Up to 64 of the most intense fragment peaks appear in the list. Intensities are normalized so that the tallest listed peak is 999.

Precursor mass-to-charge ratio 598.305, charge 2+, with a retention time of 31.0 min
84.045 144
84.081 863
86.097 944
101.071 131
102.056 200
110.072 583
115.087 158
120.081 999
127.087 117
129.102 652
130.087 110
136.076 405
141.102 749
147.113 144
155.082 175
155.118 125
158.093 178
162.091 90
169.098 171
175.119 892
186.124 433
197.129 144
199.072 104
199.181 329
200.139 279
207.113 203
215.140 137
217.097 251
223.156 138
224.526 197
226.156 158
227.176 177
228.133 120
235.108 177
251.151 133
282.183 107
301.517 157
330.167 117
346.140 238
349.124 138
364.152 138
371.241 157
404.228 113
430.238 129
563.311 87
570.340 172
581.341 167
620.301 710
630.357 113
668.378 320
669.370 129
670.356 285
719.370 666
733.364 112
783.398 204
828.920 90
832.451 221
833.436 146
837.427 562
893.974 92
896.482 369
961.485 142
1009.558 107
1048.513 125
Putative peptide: FSELVSEQTR (confidence 99%)
Elemental formula: C51H82N14O19 | Calculated monoisotopic mass: 1194.5881 Da | Share of listed intensity explained: 39% | Backbone bonds with an ion: 7 of 9 | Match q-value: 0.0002 | Order not fixed by the main ion series: S6-E7, Q8-T9
Ions assigned: imm(E-18) at 84.045 | imm(L/I) at 86.097 | imm(Q) at 101.071 | imm(E) at 102.056 | imm(F) at 120.081 | y1-17 at 158.093 | y1 at 175.119 | a2 at 207.113 | b2-18 at 217.097 | b2 at 235.108 | int(SEL) at 330.167 | b3-18 at 346.140 | b3 at 364.152 | y3 at 404.228 | y5 at 620.301 | y6 at 719.370 | y7 at 832.451 | y8 at 961.485 | y9 at 1048.513

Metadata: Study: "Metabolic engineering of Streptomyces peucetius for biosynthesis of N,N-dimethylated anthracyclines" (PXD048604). Sample: Streptomyces peucetius subsp. caesius. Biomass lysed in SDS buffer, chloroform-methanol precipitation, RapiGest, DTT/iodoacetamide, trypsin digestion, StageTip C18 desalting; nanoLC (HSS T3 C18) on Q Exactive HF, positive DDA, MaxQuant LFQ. For digestion, trypsin was used. Instrument: Q Exactive HF, HCD.